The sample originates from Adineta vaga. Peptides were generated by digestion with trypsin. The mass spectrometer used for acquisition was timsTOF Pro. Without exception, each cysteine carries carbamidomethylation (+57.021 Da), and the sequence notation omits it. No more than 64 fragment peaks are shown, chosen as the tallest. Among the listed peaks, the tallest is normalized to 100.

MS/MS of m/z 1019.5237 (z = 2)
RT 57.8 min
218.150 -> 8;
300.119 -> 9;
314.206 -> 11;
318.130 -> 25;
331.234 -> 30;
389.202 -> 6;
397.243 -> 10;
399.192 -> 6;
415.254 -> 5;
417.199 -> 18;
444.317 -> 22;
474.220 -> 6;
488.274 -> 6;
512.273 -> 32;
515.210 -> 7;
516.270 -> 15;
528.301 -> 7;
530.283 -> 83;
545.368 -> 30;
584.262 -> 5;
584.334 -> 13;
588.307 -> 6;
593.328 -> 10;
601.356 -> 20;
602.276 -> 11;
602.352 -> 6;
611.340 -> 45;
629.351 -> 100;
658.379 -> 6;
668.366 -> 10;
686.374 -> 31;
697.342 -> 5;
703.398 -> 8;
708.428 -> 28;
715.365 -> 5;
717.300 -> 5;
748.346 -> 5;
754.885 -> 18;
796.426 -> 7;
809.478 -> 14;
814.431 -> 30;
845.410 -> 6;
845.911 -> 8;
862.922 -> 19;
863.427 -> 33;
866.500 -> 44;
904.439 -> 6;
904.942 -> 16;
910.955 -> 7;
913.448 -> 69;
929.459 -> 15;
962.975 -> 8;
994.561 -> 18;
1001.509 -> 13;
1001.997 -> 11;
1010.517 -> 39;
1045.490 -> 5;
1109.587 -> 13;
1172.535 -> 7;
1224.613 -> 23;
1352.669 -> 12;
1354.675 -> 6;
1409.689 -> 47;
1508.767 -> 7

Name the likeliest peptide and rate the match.
LVTTDVGQDDQGTYTLIAK (99%)

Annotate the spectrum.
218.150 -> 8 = y(2)+;
300.119 -> 9 = int TTD-H2O;
314.206 -> 11 = b(3)+;
318.130 -> 25 = int TTD;
331.234 -> 30 = y(3)+;
389.202 -> 6 = ?;
397.243 -> 10 = b(4)-H2O+;
399.192 -> 6 = ?;
415.254 -> 5 = b(4)+;
417.199 -> 18 = int VTTD;
444.317 -> 22 = y(4)+;
474.220 -> 6 = ?;
488.274 -> 6 = ?;
512.273 -> 32 = b(5)-H2O+;
515.210 -> 7 = ?;
516.270 -> 15 = ?;
528.301 -> 7 = ?;
530.283 -> 83 = b(5)+;
545.368 -> 30 = y(5)+;
584.262 -> 5 = ?;
584.334 -> 13 = ?;
588.307 -> 6 = ?;
593.328 -> 10 = ?;
601.356 -> 20 = a(6)+;
602.276 -> 11 = ?;
602.352 -> 6 = ?;
611.340 -> 45 = b(6)-H2O+;
629.351 -> 100 = b(6)+;
658.379 -> 6 = a(7)+;
668.366 -> 10 = b(7)-H2O+;
686.374 -> 31 = b(7)+;
697.342 -> 5 = ?;
703.398 -> 8 = ?;
708.428 -> 28 = y(6)+;
715.365 -> 5 = ?;
717.300 -> 5 = ?;
748.346 -> 5 = ?;
754.885 -> 18 = y(14)++;
796.426 -> 7 = b(8)-H2O+;
809.478 -> 14 = y(7)+;
814.431 -> 30 = b(8)+;
845.410 -> 6 = ?;
845.911 -> 8 = ?;
862.922 -> 19 = y(16)++;
863.427 -> 33 = y(16)++ isotope;
866.500 -> 44 = y(8)+;
904.439 -> 6 = y(17)-H2O++;
904.942 -> 16 = y(17)-NH3++;
910.955 -> 7 = ?;
913.448 -> 69 = y(17)++;
929.459 -> 15 = b(9)+;
962.975 -> 8 = y(18)++;
994.561 -> 18 = y(9)+;
1001.509 -> 13 = ?;
1001.997 -> 11 = ?;
1010.517 -> 39 = p-H2O++;
1045.490 -> 5 = ?;
1109.587 -> 13 = y(10)+;
1172.535 -> 7 = b(11)+;
1224.613 -> 23 = y(11)+;
1352.669 -> 12 = y(12)+;
1354.675 -> 6 = ?;
1409.689 -> 47 = y(13)+;
1508.767 -> 7 = y(14)+

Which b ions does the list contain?
b3, b4, b5, b6, b7, b8, b9 and b11.

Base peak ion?
m/z 629.351 corresponds to b(6)+, i.e. the first 6 residues (LVTTDV), charge 1+.

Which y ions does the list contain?
y2, y3, y4, y5, y6, y7, y8, y9, y10, y11, y12, y13, y14, y16, y17 and y18.

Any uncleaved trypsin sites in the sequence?
Missed cleavages: none.